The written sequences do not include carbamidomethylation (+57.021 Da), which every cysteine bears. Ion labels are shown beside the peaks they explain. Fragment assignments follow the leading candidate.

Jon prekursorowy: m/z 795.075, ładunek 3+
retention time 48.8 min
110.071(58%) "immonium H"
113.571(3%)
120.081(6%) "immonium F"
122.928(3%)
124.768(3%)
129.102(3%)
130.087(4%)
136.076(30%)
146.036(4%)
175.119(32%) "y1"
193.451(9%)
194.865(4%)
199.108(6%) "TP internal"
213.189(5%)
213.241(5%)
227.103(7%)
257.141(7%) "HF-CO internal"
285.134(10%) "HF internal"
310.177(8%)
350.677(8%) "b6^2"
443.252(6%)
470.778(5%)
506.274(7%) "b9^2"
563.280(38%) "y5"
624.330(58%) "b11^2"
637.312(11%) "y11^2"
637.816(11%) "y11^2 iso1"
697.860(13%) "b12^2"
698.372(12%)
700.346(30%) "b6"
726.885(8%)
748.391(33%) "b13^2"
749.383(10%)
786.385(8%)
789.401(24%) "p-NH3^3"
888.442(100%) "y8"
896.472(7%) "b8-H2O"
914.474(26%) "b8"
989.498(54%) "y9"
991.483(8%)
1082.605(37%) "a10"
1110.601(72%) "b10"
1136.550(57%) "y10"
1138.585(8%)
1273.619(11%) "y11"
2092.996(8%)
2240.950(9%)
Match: PLRMSDLTPVHFTPLDSSVDR, 90%
Modifications: none; Monoisotopic mass: 2382.2002 Da; Source protein: Nitric oxide synthase-interacting protein (NOSIP, Q9Y314); Taxon: Homo sapiens; Neutral mass: 2382.203 Da

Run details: Taxonomy: Homo sapiens. The enzyme used for digestion was trypsin. MS2 fragmentation method: HCD.